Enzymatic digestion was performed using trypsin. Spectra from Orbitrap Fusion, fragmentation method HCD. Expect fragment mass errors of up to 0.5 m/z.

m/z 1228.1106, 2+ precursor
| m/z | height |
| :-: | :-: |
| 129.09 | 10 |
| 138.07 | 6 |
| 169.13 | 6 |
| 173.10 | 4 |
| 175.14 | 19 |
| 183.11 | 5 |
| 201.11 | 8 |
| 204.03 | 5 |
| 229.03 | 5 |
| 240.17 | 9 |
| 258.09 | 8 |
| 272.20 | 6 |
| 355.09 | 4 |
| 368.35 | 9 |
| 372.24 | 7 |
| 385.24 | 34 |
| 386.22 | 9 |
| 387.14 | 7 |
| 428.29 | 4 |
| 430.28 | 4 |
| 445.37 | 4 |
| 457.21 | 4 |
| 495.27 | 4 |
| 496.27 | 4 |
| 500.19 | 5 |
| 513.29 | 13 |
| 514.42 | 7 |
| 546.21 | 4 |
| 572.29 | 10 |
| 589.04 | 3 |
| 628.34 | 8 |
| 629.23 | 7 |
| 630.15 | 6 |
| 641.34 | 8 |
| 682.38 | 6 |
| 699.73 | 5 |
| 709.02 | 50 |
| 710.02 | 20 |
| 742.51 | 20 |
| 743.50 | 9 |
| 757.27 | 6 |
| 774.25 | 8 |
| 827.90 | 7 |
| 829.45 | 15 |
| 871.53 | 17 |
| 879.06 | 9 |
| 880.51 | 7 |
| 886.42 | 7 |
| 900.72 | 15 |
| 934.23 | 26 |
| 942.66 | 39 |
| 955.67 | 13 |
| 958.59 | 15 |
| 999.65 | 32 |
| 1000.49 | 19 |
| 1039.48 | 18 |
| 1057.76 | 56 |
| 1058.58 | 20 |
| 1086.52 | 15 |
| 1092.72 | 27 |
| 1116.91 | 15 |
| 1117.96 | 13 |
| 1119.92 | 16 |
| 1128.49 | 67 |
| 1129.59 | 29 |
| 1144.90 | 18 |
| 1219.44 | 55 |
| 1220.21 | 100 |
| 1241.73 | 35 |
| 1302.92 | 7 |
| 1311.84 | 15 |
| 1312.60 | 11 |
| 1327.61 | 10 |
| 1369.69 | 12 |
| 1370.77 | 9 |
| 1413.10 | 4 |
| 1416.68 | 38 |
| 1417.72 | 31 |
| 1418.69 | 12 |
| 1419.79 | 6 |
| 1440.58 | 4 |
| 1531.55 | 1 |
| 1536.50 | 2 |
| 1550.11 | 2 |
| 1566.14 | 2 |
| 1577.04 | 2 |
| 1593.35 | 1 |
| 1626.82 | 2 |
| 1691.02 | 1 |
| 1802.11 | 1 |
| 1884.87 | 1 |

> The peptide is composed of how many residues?
The peptide has 21 residues.

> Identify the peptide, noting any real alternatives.
SLAGQDQEEQKLEQETQQPLR
Match confidence: confident

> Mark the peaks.
173.10,a2
175.14,y1
183.11,b2-H2O
201.11,b2
272.20,b3
368.35,y3-NH3
385.24,y3
386.22,y3 isotope
457.21,b5
495.27,y4-H2O
496.27,y4-NH3
513.29,y4
572.29,b6
641.34,y5
682.38,b7-H2O
742.51,y6
743.50,y6 isotope
829.45,b8
871.53,y7
942.66,y15++
958.59,b9
999.65,y8
1000.49,y8 isotope
1086.52,b10
1092.72,y18++
1128.49,y9
1129.59,y9 isotope
1219.44,precursor-H2O++
1241.73,y10
1327.61,b12
1369.69,y11
1370.77,y11 isotope

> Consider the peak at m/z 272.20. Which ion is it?
The peak at m/z 272.20 is assigned to b3, which represents the first 3 residues (SLA), charge 1+.

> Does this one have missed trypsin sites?
Cleavage was missed after K11, for a total of 1.

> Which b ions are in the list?
b2, b3, b5, b6, b8, b9, b10 and b12.

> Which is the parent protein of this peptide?
Nestin (Nes, Q6P5H2), residues 1032 to 1052.